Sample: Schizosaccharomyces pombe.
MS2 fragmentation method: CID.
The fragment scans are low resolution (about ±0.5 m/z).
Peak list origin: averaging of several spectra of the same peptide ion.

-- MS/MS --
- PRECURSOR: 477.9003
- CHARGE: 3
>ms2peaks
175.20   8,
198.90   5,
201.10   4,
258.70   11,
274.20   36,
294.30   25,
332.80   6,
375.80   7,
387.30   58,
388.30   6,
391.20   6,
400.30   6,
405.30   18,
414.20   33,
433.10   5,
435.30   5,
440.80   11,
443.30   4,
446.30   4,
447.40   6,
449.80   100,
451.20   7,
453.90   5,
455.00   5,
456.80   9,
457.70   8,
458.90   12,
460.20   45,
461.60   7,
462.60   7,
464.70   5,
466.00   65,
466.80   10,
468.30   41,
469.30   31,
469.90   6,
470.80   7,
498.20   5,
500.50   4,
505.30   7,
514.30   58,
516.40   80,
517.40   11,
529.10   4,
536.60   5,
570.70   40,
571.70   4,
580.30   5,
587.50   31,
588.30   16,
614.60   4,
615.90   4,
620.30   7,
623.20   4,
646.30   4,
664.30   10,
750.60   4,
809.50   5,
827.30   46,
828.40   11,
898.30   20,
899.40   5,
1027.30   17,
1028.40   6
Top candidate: EGSSHPSYAEIVR
Certainty: firm
Modified residues: none
Chemical formula: C61H94N18O22
Calculated mass: 1430.6790 Da
Explained intensity: 47%
Source protein: Uncharacterized protein C11C11.06c (SPBC11C11.06c, Q10195)
Residues: 5-17
Organism: Schizosaccharomyces pombe
Residues the ladder does not order: E1-S4, P6-S7, I11-V12
Marked peaks: y1 = 175.20, y3 = 387.30, y4 = 516.40, y4^2+ = 258.70, y5 = 587.50, y5^2+ = 294.30, y6 = 750.60, y6^2+ = 375.80, y9^2+ = 536.60, b5 = 498.20, b9^2+ = 458.90, b7-H2O = 664.30, b8-H2O^2+ = 414.20, b9-H2O^2+ = 449.80, b10-H2O^2+ = 514.30, b3 or y2 = 274.20, y3 13C = 388.30, y4 13C = 517.40